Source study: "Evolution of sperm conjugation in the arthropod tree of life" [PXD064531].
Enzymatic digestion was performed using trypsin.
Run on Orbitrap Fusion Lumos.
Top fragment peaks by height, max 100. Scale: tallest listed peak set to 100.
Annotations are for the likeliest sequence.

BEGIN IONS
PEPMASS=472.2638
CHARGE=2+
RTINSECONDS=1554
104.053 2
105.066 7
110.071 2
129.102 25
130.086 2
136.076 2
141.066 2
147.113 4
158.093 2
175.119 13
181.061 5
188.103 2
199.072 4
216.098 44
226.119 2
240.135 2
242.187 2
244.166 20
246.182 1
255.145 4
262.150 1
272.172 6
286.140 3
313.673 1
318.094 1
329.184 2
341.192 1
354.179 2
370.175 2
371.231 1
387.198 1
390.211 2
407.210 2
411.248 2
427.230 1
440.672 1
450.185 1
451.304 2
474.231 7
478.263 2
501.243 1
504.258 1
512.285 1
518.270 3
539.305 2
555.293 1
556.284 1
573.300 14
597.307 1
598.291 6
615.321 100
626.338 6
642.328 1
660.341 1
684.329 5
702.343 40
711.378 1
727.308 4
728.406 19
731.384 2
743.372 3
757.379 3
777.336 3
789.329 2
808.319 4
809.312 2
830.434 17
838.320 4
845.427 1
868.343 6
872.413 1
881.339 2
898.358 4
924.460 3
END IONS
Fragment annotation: 175.119 = y1, 387.198 = y3, 474.231 = y4, 573.300 = y5, 702.343 = y6, 830.434 = y7, 242.187 = b2, 371.231 = b3, 158.093 = y1-NH3, 370.175 = y3-NH3, 555.293 = y5-H2O, 684.329 = y6-H2O, 407.210 = y7-NH3²⁺
Candidate sequences:
* IKEVSPDR 99%
Mods: none
Calculated monoisotopic mass: 942.5134 Da
Precursor error: -0.4 ppm
Bond coverage: 6 of 7
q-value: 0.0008
Precursor neutral mass: 942.513 Da